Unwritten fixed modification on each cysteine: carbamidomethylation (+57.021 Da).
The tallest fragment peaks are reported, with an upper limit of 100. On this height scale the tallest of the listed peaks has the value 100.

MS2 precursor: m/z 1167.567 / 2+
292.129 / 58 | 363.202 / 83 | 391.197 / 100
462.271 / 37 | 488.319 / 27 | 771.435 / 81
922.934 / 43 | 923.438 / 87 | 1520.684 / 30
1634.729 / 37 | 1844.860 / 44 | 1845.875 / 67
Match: AYGVVPINFEQDDDPADSIIR (good)
Mods: none
Molecular formula: C103H156N26O36
Calculated mass: 2333.1176 Da
Explained intensity: 95%
Backbone bonds with an ion: 7 of 20
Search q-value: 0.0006
Order not shown by the fragments: A1-G3, P6-I7, F9-D14, P15-D17, S18-R21
Peak annotations: b3 = 292.129, a4 = 363.202, b4 = 391.197, y4 = 488.319, y7 = 771.435, y16 2+ = 922.934, y16 2+ iso1 = 923.438, y13 = 1520.684, y14 = 1634.729, y16 = 1844.860, y16 iso1 = 1845.875

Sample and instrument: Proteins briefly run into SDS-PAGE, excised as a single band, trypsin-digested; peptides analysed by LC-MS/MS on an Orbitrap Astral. Digestion enzyme: trypsin. Instrument: Orbitrap Astral.